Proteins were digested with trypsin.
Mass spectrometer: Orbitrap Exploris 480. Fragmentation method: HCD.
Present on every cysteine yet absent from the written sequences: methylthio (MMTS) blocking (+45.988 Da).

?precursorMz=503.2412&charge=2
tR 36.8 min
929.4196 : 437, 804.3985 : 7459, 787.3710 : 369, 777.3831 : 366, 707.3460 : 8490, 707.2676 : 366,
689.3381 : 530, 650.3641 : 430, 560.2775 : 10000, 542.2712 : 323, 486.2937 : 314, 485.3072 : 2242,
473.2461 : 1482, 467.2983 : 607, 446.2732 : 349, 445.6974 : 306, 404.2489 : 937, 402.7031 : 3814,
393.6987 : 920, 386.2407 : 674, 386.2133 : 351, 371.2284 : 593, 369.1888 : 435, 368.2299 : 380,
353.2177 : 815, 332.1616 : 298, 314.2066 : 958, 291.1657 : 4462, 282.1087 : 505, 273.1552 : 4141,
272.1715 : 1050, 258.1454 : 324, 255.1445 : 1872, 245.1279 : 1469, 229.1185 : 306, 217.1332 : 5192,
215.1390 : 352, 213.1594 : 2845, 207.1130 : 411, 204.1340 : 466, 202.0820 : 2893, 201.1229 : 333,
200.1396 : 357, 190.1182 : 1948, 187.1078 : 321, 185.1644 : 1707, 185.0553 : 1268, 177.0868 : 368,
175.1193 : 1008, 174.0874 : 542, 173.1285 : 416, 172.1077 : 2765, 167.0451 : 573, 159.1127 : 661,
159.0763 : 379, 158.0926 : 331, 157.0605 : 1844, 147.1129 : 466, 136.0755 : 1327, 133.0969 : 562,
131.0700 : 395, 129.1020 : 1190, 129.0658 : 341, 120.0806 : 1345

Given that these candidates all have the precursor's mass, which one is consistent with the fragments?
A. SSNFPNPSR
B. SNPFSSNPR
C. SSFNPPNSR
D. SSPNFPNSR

B
Matched b and y ions stand at 2 for A, 9 for B, 2 for C and 2 for D.

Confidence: almost certain
Fragment ions: 175.1193 is y_1, 272.1715 is y_2, 386.2133 is y_3, 473.2461 is y_4, 560.2775 is y_5, 707.3460 is y_6, 804.3985 is y_7, 402.7031 is y_7++, 202.0820 is b_2, 158.0926 is y_1-NH3, 255.1445 is y_2-NH3, 369.1888 is y_3-NH3, 542.2712 is y_5-H2O, 689.3381 is y_6-H2O, 787.3710 is y_7-NH3, 393.6987 is y_7-H2O++, 185.0553 is b_2-NH3, 282.1087 is b_3-NH3, 174.0874 is a_2, 217.1332 is int(PF-CO), 245.1279 is int(PF), 332.1616 is int(PFS), 120.0806 is immonium F